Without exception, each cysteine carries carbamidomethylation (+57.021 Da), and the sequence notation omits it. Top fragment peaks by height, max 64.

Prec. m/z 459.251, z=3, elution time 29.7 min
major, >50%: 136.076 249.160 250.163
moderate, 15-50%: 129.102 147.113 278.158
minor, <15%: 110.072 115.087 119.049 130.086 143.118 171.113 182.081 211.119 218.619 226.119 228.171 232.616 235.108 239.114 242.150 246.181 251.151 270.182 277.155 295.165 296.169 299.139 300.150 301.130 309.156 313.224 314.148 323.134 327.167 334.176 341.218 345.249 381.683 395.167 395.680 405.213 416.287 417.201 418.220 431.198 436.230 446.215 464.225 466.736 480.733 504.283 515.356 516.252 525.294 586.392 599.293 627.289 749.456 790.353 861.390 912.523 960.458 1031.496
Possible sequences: {"PQTHYYAVAVVK": "secure"}
Calculated monoisotopic mass: 1374.7296 Da; Cleavages seen: 10 of 11; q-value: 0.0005; Organism: Bos taurus; Termini: one end was not made by the enzyme; Order not shown by the fragments: P1-Q2
Matched peaks:
110.072  imm(H)
129.102  y1-H2O+
130.086  y1-NH3+
136.076  imm(Y)
143.118  internal-AV-CO
147.113  y1+
171.113  internal-AV
211.119  internal-TH-CO
226.119  b2+
228.171  y2-H2O+
232.616  b4++
235.108  internal-YA
239.114  internal-TH
242.150  internal-AVA
246.181  y2+
270.182  internal-VAV
301.130  internal-HY
309.156  b3-H2O+
314.148  b5++
327.167  b3+
334.176  internal-YAV
341.218  internal-AVAV
345.249  y3+
395.680  b6++
405.213  internal-YAVA
416.287  y4+
431.198  b7++
436.230  a4+
446.215  b4-H2O+
464.225  b4+
480.733  b8++
515.356  y5+
516.252  b9++
525.294  y9++
586.392  y6+
599.293  a5+
627.289  b5+
749.456  y7+
790.353  b6+
861.390  b7+
912.523  y8+
960.458  b8+
1031.496  b9+

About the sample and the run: The proteins were cleaved with trypsin. The instrument in this experiment was Q Exactive HF-X.